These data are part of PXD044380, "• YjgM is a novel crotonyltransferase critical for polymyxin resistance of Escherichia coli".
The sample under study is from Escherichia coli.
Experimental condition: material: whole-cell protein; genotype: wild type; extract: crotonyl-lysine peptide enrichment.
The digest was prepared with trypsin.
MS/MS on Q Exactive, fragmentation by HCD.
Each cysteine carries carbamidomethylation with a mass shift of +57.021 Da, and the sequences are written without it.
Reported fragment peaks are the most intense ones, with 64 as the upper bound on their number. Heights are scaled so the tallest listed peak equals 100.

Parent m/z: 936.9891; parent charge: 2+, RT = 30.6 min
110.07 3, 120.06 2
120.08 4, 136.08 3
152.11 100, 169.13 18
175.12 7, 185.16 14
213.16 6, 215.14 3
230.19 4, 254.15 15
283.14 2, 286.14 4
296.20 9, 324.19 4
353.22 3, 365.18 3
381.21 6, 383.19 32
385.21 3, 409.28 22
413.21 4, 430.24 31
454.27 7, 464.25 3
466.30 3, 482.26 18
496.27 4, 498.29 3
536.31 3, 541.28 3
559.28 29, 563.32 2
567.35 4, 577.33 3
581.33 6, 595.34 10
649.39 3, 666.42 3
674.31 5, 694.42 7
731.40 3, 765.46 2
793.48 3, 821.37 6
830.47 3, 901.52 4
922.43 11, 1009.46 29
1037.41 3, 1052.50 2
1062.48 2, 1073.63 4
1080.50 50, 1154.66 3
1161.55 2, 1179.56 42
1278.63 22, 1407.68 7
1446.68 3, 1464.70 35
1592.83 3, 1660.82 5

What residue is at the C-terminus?
Arginine, symbol R.

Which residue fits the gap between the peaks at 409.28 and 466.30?
The match is glycine (G): gap 57.02, residue mass 57.02.

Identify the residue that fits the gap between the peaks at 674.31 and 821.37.
They sit 147.06 apart, and that matches phenylalanine (F) (residue mass 147.07).

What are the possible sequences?
LVK(+68.03)GEVVASTFDEPASR [99%]

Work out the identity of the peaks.
175.12 y(1); 430.24 y(4); 559.28 y(5); 674.31 y(6); 821.37 y(7); 922.43 y(8); 1009.46 y(9); 1080.50 y(10); 1179.56 y(11); 1278.63 y(12); 1407.68 y(13); 1464.70 y(14); 1660.82 y(15); 213.16 b(2); 409.28 b(3); 466.30 b(4); 595.34 b(5); 694.42 b(6); 793.48 b(7); 413.21 y(4)-NH3; 541.28 y(5)-H2O; 1062.48 y(10)-H2O; 1161.55 y(11)-H2O; 1446.68 y(14)-H2O; 577.33 b(5)-H2O; 185.16 a(2); 567.35 a(5); 666.42 a(6); 254.15 int. K(+68.03)G; 286.14 int. GEV; 296.20 int. VK(+68.03); 353.22 int. VK(+68.03)G; 365.18 int. K(+68.03)GE-H2O; 383.19 int. K(+68.03)GE; 385.21 int. GEVV; 482.26 int. VK(+68.03)GE; 120.08 immonium F

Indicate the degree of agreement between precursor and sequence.
The calculated m/z equals 936.9887; accordingly, the error equals +0.4 ppm.

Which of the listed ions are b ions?
b2, b3, b4, b5, b6 and b7.